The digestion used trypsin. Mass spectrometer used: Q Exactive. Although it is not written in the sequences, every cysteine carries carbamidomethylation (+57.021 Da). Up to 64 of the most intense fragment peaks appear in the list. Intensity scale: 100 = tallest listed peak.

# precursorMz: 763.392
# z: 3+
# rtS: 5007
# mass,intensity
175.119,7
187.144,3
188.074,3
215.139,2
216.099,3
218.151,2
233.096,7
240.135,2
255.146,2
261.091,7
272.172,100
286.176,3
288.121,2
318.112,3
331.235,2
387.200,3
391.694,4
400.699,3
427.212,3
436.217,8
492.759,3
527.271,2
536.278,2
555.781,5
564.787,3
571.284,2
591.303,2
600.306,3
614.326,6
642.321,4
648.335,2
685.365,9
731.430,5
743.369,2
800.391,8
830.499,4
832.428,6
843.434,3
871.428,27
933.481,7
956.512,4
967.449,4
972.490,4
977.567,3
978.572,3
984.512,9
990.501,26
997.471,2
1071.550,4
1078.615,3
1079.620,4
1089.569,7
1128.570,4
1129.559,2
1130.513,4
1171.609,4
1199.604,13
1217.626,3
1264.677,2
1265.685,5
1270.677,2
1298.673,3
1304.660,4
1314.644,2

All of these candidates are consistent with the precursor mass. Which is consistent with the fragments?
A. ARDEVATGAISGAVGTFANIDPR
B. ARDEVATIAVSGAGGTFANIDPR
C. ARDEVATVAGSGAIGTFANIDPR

A, namely ARDEVATGAISGAVGTFANIDPR. b and y ions matched in the spectrum: 27 for A, 12 for B and 12 for C.

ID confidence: 99%
Interpreted peaks: 175.119 y1 | 216.099 int. SGA | 255.146 y2-17 | 272.172 y2 | 387.200 y3 | 391.694 b8-18(2+) | 400.699 b8(2+) | 427.212 b9-18(2+) | 436.217 b9(2+) | 492.759 b10(2+) | 527.271 b11-18(2+) | 536.278 b11(2+) | 555.781 b12-18(2+) | 564.787 b12(2+) | 571.284 b5 | 591.303 b13-18(2+) | 600.306 b13(2+) | 614.326 y5 | 642.321 b6 | 685.365 y6 | 743.369 b7 | 800.391 b8 | 832.428 y7 | 843.434 a9 | 871.428 b9 | 933.481 y8 | 956.512 a10 | 972.490 y9-18 | 984.512 b10 | 990.501 y9 | 1071.550 b11 | 1089.569 y10 | 1128.570 b12 | 1171.609 a13 | 1199.604 b13 | 1217.626 y12 | 1270.677 a14 | 1298.673 b14 | 1304.660 y13